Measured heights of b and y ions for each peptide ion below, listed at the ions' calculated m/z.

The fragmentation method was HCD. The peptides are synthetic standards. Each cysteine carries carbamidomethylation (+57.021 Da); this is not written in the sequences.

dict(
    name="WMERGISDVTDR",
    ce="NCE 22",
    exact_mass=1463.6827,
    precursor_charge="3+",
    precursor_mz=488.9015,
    ms2={175.1190: (61, "y1"), 318.1271: (61, "b2"), 346.6641: (61, "y6²⁺"), 387.1918: (61, "b6²⁺"), 391.1936: (273, "y3"), 490.2620: (151, "y4"), 509.7674: (61, "y9²⁺"), 574.2888: (727, "y10²⁺"), 605.2889: (121, "y5"), 639.8090: (1000, "y11²⁺"), 692.3210: (212, "y6"), 773.3763: (61, "b6"), 975.4353: (61, "b8")}
)

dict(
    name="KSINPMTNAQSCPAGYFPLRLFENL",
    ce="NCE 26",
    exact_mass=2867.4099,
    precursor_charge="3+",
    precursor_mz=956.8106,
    ms2={246.1448: (10, "y2"), 375.1874: (10, "y3"), 443.2613: (20, "b4"), 501.2926: (20, "y8²⁺"), 522.2559: (10, "y4"), 543.2740: (20, "b10²⁺"), 574.8268: (20, "y9²⁺"), 586.7900: (20, "b11²⁺"), 666.8054: (30, "b12²⁺"), 768.9141: (80, "y13²⁺"), 779.3610: (30, "b15²⁺"), 791.4410: (20, "y6"), 848.9294: (20, "y14²⁺"), 860.8927: (20, "b16²⁺"), 934.4269: (30, "b17²⁺"), 956.4747: (1000, "y16²⁺"), 957.4822: (270, "b9"), 1001.5778: (120, "y8"), 1085.5408: (30, "b10"), 1117.5459: (20, "b20²⁺"), 1148.6462: (40, "y9"), 1172.5729: (30, "b11"), 1174.0879: (30, "b21²⁺"), 1247.6221: (20, "b22²⁺"), 1312.1434: (20, "b23²⁺"), 1332.6035: (30, "b12"), 1368.7311: (20, "y11"), 1536.8209: (20, "y13")}
)

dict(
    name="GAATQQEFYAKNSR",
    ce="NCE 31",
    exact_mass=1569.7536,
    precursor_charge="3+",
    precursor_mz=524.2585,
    ms2={129.0659: (703, "b2"), 175.1190: (62, "y1"), 200.1030: (312, "b3"), 252.6481: (47, "y4²⁺"), 262.1510: (78, "y2"), 288.1666: (78, "y5²⁺"), 301.1506: (172, "b4"), 369.6983: (188, "y6²⁺"), 376.1939: (328, "y3"), 429.2092: (47, "b5"), 443.2325: (312, "y7²⁺"), 504.2889: (375, "y4"), 507.7538: (312, "y8²⁺"), 571.7831: (766, "y9²⁺"), 575.3260: (656, "y5"), 635.8124: (578, "y10²⁺"), 686.3362: (1000, "y11²⁺"), 721.8548: (734, "y12²⁺"), 738.3893: (531, "y6"), 885.4577: (484, "y7"), 1014.5003: (359, "y8"), 1142.5588: (297, "y9")}
)

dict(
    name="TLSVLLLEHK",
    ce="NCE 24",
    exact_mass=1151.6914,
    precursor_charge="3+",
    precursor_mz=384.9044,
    ms2={147.1128: (70, "y1"), 215.1390: (370, "b2"), 263.6528: (70, "y4²⁺"), 284.1717: (320, "y2"), 302.1711: (60, "b3"), 320.1949: (80, "y5²⁺"), 376.7369: (430, "y6²⁺"), 401.2395: (90, "b4"), 413.2143: (260, "y3"), 426.2711: (160, "y7²⁺"), 469.7871: (930, "y8²⁺"), 514.3235: (70, "b5"), 526.2984: (740, "y4"), 639.3824: (780, "y5"), 752.4665: (1000, "y6"), 851.5349: (70, "y7"), 938.5670: (50, "y8")}
)

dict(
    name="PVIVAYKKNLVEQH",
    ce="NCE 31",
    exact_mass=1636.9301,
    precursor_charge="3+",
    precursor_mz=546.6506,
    ms2={156.0768: (1000, "y1"), 197.1284: (490, "b2"), 284.1353: (50, "y2"), 310.2125: (170, "b3"), 409.2809: (50, "b4"), 413.1779: (80, "y3"), 434.2378: (50, "y7²⁺"), 450.2893: (10, "b8²⁺"), 480.3181: (30, "b5"), 498.2853: (40, "y8²⁺"), 507.3108: (20, "b9²⁺"), 512.2463: (60, "y4"), 563.8528: (20, "b10²⁺"), 579.8170: (80, "y9²⁺"), 615.3355: (270, "y10²⁺"), 625.3304: (40, "y5"), 643.3813: (20, "b6"), 664.8697: (390, "y11²⁺"), 721.4117: (720, "y12²⁺"), 739.3734: (80, "y6"), 770.9459: (170, "y13²⁺"), 867.4683: (60, "y7"), 995.5632: (30, "y8"), 1229.6637: (20, "y10")}
)

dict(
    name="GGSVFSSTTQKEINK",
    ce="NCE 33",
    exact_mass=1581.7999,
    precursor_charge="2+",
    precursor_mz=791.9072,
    ms2={147.1128: (240, "y1"), 202.0822: (440, "b3"), 261.1557: (580, "y2"), 301.1506: (320, "b4"), 374.2398: (190, "y3"), 448.2191: (90, "b5"), 503.2824: (250, "y4"), 524.7853: (90, "y9²⁺"), 535.2511: (50, "b6"), 568.3013: (200, "y10²⁺"), 622.2831: (50, "b7"), 631.3774: (200, "y5"), 641.8355: (350, "y11²⁺"), 691.3698: (110, "y12²⁺"), 734.8857: (60, "y13²⁺"), 763.3965: (40, "y14²⁺"), 860.4836: (280, "y7"), 961.5313: (270, "y8"), 1048.5634: (480, "y9"), 1135.5953: (1000, "y10"), 1209.5746: (170, "b12"), 1282.6637: (840, "y11"), 1322.6587: (130, "b13"), 1436.7015: (60, "b14")}
)

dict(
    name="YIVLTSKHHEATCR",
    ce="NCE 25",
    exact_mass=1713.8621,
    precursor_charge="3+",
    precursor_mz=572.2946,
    ms2={277.1547: (240, "b2"), 376.2231: (70, "b3"), 387.1716: (50, "y6²⁺"), 455.7010: (30, "y7²⁺"), 489.3072: (20, "b4"), 507.2344: (30, "y4"), 519.7485: (20, "y8²⁺"), 540.3035: (10, "b9²⁺"), 563.2645: (70, "y9²⁺"), 604.8248: (20, "b10²⁺"), 613.7884: (290, "y10²⁺"), 636.2770: (40, "y5"), 670.3304: (380, "y11²⁺"), 719.8646: (1000, "y12²⁺"), 773.3359: (20, "y6"), 776.4067: (40, "y13²⁺"), 910.3948: (20, "y7")}
)

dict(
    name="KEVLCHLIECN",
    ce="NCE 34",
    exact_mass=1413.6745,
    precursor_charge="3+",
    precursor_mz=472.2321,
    ms2={133.0608: (900, "y1"), 258.1448: (70, "b2"), 293.0914: (140, "y2"), 357.2133: (90, "b3"), 384.1971: (840, "b6²⁺"), 440.7391: (1000, "b7²⁺"), 470.2973: (40, "b4"), 497.2811: (440, "b8²⁺"), 561.8024: (360, "b9²⁺"), 630.3279: (120, "b5"), 641.8177: (30, "b10²⁺"), 767.3868: (460, "b6"), 880.4709: (200, "b7"), 993.5550: (40, "b8"), 1122.5975: (30, "b9")}
)

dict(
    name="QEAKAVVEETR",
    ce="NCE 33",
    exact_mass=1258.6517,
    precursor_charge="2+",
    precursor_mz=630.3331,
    ms2={175.1190: (100, "y1"), 258.1085: (160, "b2"), 276.1666: (380, "y2"), 329.1456: (120, "b3"), 405.2092: (110, "y3"), 466.2640: (120, "y8²⁺"), 501.7826: (100, "y9²⁺"), 528.2776: (20, "b5"), 534.2518: (180, "y4"), 566.3038: (120, "y10²⁺"), 627.3461: (20, "b6"), 633.3203: (440, "y5"), 732.3887: (520, "y6"), 803.4258: (1000, "y7"), 931.5208: (280, "y8"), 1002.5579: (410, "y9"), 1131.6005: (20, "y10")}
)

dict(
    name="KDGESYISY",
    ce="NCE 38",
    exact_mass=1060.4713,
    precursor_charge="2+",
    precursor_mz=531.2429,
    ms2={182.0812: (1000, "y1"), 244.1292: (110, "b2"), 269.1132: (570, "y2"), 430.1932: (70, "b4"), 517.2253: (130, "b5"), 680.2886: (360, "b6"), 793.3727: (100, "b7"), 880.4047: (20, "b8")}
)

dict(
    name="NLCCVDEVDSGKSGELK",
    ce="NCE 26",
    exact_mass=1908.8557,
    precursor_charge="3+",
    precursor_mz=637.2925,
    ms2={147.1128: (40, "y1"), 228.1343: (180, "b2"), 260.1969: (80, "y2"), 388.1649: (80, "b3"), 403.2243: (30, "y8²⁺"), 446.2609: (10, "y4"), 460.7378: (20, "y9²⁺"), 510.2720: (20, "y10²⁺"), 533.2930: (40, "y5"), 574.7933: (30, "y11²⁺"), 632.3068: (170, "y12²⁺"), 681.8410: (140, "y13²⁺"), 718.4094: (20, "y7"), 761.8563: (410, "y14²⁺"), 805.4414: (50, "y8"), 841.8716: (1000, "y15²⁺"), 898.4137: (30, "y16²⁺"), 920.4683: (80, "y9"), 1019.5367: (30, "y10"), 1148.5793: (20, "y11"), 1263.6063: (50, "y12"), 1362.6747: (20, "y13")}
)